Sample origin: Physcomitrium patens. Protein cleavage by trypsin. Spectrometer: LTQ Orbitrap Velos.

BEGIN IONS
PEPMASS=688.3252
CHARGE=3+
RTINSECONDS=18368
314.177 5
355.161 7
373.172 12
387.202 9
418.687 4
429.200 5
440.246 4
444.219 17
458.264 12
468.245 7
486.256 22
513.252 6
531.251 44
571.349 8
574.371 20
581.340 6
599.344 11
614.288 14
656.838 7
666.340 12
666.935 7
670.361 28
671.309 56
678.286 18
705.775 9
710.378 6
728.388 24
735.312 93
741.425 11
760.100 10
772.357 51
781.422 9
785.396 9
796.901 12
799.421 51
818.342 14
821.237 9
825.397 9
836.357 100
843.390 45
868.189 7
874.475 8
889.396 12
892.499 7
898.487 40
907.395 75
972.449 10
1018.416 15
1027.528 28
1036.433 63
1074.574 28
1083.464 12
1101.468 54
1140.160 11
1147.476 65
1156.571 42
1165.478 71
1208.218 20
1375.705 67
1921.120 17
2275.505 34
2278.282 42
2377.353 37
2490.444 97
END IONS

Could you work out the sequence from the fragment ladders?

In neutral form, the 3+ precursor at m/z 688.3252 has a mass of 2061.954 Da.

From the C-terminus, the y series, with water plus one proton (19.018) as its origin:
y? 387.202: +368.184 = an unassigned stretch
y? 444.219: +57.017 = G
y? 531.251: +87.032 = S
y? 678.286: +147.035 = M(+15.99)
y? 735.312: +57.026 = G
y? 836.357: +101.045 = T
y? 907.395: +71.038 = A
y? 1036.433: +129.038 = E
y? 1165.478: +129.045 = E
Remainder from the last y ion to MH+: 897.48 = an unassigned stretch

b-ion series, N-terminus onward, starting at 1.007 (a proton):
b? 373.172: +372.165 = possibly W + W
b? 486.256: +113.084 = L/I
b? 599.344: +113.088 = L/I
b? 728.388: +129.044 = E
b? 799.421: +71.033 = A
b? 898.487: +99.066 = V
b? 1027.528: +129.041 = E
b? 1156.571: +129.043 = E

Partial sequence: <372.165>LLEAVEEATGM(+15.99)SG<368.184>. Leu and Ile weigh the same, so both are written L.

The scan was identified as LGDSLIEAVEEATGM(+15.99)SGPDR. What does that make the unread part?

Gap 372.165 -> LGDS (372.164)
Gap 368.184 -> PDR (368.181)
The whole peptide comes to 2061.952 Da, against 2061.954 measured.

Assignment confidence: secure
Fragment annotation:
- b4-H2O, 355.161
- b4, 373.172
- y3, 387.202
- y8++, 418.687
- internal-EAVE, 429.200
- y4, 444.219
- a5, 458.264
- b5-H2O, 468.245
- b5, 486.256
- y5, 531.251
- a6, 571.349
- b6, 599.344
- y6-CH4SO, 614.288
- y7-CH4SO, 671.309
- y6, 678.286
- b7-H2O, 710.378
- b7, 728.388
- y7, 735.312
- y8-CH4SO, 772.357
- b8, 799.421
- y8-H2O, 818.342
- y8, 836.357
- y9-CH4SO, 843.390
- y9-H2O, 889.396
- b9, 898.487
- y9, 907.395
- y10-H2O, 1018.416
- b10, 1027.528
- y10, 1036.433
- y11-H2O, 1147.476
- b11, 1156.571
- y11, 1165.478